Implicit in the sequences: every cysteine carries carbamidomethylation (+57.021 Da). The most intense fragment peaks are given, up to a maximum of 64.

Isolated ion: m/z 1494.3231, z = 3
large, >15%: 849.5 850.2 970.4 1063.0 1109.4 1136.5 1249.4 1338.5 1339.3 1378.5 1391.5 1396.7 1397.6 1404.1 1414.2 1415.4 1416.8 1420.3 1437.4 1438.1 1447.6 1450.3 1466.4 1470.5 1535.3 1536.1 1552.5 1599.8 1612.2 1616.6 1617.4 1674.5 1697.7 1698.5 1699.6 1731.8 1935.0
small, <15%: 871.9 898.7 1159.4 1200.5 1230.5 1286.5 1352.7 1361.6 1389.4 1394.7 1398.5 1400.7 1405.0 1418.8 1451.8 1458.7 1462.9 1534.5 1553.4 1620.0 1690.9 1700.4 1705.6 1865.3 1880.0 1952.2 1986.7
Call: (+42.01)-ADEEEYEEVIEYYTEETVYEEVPGETITEVYETTTTR [good]
Modifications: acetylation on the N-terminus
Molecular formula: C196H286N40O80
Intensity explained: 40%
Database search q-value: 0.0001
Order not shown by the fragments: A1-V9, E15-T17, Y19-V22, P23-E25, T26-I27, T28-E29, V30-E32, T33-R37
What each peak is: 1397.6 y(12)-17, 1698.5 y(15) M+1, 849.5 y(15)^2, 1697.7 y(15), 1136.5 b(9), 1109.4 y(19)^2, 1616.6 y(27)^2, 1552.5 y(26)^2, 1249.4 b(10), 1470.5 y(25)^2, 1338.5 y(23)^2, 970.4 y(8), 1378.5 b(11), 1398.5 y(12)-17 M+1, 1952.2 b(32)^2, 1534.5 b(25)^2, 1200.5 y(10), 1159.4 y(20)^2, 1389.4 y(24)^2

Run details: Proteins were digested with trypsin. Note that fragmentation was by CID. Fragment masses are of low resolution, good to about 0.5 m/z.